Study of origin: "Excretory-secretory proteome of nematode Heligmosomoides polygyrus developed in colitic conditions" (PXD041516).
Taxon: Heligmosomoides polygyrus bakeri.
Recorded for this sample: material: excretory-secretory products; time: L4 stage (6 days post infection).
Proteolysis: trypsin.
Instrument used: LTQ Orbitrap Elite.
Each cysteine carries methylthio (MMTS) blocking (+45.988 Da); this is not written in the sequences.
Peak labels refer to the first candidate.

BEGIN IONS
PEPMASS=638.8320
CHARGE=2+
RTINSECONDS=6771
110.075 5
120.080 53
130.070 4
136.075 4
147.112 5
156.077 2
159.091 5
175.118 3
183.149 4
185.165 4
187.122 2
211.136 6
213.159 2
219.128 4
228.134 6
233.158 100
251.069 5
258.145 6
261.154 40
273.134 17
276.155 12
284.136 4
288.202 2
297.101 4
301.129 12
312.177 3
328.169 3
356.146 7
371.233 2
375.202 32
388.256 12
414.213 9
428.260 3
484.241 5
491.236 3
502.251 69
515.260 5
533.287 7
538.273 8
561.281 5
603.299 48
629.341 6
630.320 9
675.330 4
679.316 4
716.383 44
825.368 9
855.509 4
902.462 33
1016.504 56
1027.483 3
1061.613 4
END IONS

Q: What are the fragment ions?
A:
| m/z | ion |
|---|---|
| 147.11 | y1 +K |
| 276.16 | y2 +Q(deam) |
| 502.25 | y4 +PE |
| 603.30 | y5 +T |
| 716.38 | y6 +L |
| 902.46 | y7 +W |
| 1016.50 | y8 +N |
| 375.20 | b3 +FLN |
| 561.28 | b4 +W |
| 258.15 | y2-H2O |
| 484.24 | y4-H2O |
| 533.29 | a4 |
| 630.32 | precursor-NH3++ |
| 228.13 | internal LN |
| 273.13 | internal NW-CO |
| 301.13 | internal NW |
| 356.15 | internal PEQ(deam) |
| 414.21 | internal LNW |
| 515.26 | internal NWLT |
| 120.08 | imm. F |
| 159.09 | imm. W |

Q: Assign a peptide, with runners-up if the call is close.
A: FLNWLTPEQ(deam)K [99%]

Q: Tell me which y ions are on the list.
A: y1, y2, y4, y5, y6, y7 and y8.